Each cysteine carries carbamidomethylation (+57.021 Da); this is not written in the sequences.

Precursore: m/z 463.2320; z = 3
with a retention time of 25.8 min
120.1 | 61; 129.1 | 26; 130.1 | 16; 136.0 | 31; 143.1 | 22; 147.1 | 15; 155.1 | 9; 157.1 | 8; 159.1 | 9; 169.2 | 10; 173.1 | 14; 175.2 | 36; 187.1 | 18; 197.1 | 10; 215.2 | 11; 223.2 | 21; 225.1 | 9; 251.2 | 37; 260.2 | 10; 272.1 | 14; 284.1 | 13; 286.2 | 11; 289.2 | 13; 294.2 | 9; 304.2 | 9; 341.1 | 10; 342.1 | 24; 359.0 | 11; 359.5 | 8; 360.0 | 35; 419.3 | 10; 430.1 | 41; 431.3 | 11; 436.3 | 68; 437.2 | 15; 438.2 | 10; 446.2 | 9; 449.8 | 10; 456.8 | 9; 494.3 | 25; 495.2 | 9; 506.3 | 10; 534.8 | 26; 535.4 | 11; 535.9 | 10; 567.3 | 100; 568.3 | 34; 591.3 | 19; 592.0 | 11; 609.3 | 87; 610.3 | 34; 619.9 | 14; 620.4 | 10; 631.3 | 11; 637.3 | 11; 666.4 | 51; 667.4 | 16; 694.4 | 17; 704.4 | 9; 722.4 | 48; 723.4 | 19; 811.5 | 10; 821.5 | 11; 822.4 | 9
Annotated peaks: F immonium = 120.1 | y1 = 175.2 | b2 = 251.2 | y2-NH3 = 272.1 | y2 = 289.2 | b3-H2O = 304.2 | b4-H2O or y3-NH3 = 419.3 | y3 = 436.3 | b5 = 494.3 | b5 isotope = 495.2 | y4 = 567.3 | y4 isotope = 568.3 | b6-H2O = 591.3 | b6 = 609.3 | b6 isotope = 610.3 | y5 = 666.4 | y5 isotope = 667.4 | b7-H2O = 704.4 | b7 = 722.4 | b7 isotope = 723.4 | b8 = 821.5
Matches:
1) HLADGDIVMFNR - 0.99
Modified residues: none | Theoretical neutral mass: 1386.6714 Da | Mass error: +2.0 ppm | Explained intensity: 54% | Bond coverage: 8 of 11 | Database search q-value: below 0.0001 | Observed mass: 1386.674 Da | Stretches of unproven order: H1-L2, A3-G5

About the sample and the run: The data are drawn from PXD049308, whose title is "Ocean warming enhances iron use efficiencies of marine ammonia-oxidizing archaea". Species sampled: Nitrosopumilus maritimus SCM1. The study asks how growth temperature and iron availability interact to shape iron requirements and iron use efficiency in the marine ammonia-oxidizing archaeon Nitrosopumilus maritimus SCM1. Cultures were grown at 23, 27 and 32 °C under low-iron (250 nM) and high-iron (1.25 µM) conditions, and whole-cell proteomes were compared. Recorded for this sample: strain: SCM1; material: whole cells; medium: trace metal clean medium with 1 mM ammonia. For digestion, trypsin was used. The measurements were made on Orbitrap Fusion. Fragment masses are of low resolution, good to about 0.5 m/z.